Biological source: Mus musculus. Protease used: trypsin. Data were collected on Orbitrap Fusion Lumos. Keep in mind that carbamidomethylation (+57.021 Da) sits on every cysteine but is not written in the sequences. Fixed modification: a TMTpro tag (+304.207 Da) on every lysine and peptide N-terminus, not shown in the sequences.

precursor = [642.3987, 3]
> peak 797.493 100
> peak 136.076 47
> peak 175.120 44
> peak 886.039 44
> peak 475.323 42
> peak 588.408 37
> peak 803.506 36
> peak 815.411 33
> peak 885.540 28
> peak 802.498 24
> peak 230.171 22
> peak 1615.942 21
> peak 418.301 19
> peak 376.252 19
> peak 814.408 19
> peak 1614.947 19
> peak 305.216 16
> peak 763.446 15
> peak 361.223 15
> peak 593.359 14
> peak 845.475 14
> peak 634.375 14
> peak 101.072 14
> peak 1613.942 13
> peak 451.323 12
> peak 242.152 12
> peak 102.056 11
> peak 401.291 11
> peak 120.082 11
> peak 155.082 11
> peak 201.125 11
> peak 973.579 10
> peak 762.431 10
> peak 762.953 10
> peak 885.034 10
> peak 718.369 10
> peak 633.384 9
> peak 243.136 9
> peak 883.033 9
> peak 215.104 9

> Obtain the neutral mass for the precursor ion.
Mass (neutral) 1924.174 Da, computed as (m/z − 1.00728) × 3.

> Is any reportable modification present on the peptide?
No, none.

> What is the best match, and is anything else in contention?
LKYDGPIEILR
Confidence: confident, 99%

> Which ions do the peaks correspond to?
y7	797.493
Y immonium	136.076
y1	175.120
b1	418.301
tag ion	305.216
b5++	593.359
E immonium	102.056
y3	401.291
b8++	762.953

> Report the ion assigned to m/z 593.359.
m/z: 593.359 | Ion: b5++ | Description: the first 5 residues (LKYDG), charge 2+

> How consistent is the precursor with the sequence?
Theory gives m/z 642.3954; the error is then +5.2 ppm.

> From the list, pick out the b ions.
b1, b5 and b8.

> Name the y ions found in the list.
y1, y3 and y7.